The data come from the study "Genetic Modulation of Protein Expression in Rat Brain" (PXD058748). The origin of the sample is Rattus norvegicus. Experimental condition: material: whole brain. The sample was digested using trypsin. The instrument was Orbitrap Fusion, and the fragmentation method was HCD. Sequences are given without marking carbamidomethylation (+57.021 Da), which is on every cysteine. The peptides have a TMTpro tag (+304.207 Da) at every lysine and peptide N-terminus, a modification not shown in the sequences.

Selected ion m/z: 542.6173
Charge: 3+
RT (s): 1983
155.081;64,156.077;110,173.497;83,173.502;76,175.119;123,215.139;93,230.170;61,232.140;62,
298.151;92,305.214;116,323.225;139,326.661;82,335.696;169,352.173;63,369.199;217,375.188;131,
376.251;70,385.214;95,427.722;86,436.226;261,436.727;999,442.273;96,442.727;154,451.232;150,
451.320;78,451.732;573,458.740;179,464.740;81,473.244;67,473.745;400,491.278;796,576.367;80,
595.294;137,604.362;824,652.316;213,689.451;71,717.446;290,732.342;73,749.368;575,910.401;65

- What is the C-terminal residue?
  Arginine, R.

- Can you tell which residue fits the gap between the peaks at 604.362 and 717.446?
  The step is 113.084; leucine or isoleucine (L/I) has residue mass 113.084 and matches it.

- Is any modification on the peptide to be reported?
  None to report.

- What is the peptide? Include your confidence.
  ADLLCPGPEHGR - 0.99

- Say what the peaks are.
  604.362  b3
491.278  b2
749.368  y7
717.446  b4
369.199  y3
652.316  y6
595.294  y5
375.188  y7^2
175.119  y1
305.214  whole tag
298.151  y5^2
326.661  y6^2
576.367  a3
732.342  y7-NH3
689.451  a4
376.251  b1
155.081  PG internal
352.173  y3-NH3
232.140  y2